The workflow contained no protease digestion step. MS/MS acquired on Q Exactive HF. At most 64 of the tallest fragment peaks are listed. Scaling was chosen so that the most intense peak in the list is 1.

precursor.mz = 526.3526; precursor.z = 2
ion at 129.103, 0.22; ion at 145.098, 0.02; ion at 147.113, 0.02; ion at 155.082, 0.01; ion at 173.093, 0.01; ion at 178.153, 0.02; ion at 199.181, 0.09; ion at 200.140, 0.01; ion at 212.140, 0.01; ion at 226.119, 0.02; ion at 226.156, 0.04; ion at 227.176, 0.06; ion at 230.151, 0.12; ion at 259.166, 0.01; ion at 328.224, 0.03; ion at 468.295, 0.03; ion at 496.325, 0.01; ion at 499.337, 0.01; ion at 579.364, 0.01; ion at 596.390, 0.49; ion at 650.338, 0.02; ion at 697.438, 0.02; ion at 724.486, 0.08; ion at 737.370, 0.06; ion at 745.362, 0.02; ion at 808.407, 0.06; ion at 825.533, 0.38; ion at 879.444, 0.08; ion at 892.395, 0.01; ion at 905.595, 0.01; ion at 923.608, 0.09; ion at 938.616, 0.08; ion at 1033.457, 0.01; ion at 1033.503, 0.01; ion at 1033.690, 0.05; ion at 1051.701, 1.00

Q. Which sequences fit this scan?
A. IITKPPVRK (99%)

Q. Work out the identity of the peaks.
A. 129.103 -> y1-H2O | 147.113 -> y1 | 199.181 -> a2 | 227.176 -> b2 | 328.224 -> b3 | 499.337 -> y4 | 579.364 -> y5-NH3 | 596.390 -> y5 | 724.486 -> y6 | 825.533 -> y7 | 905.595 -> b8 | 938.616 -> y8 | 1051.701 -> p
Apparently also in the isolation window: ATAASSSSLEK, 2+, precursor 526.27. Ions: 173.093 -> b2 | 650.338 -> y6 | 737.370 -> y7 | 808.407 -> y8 | 879.444 -> y9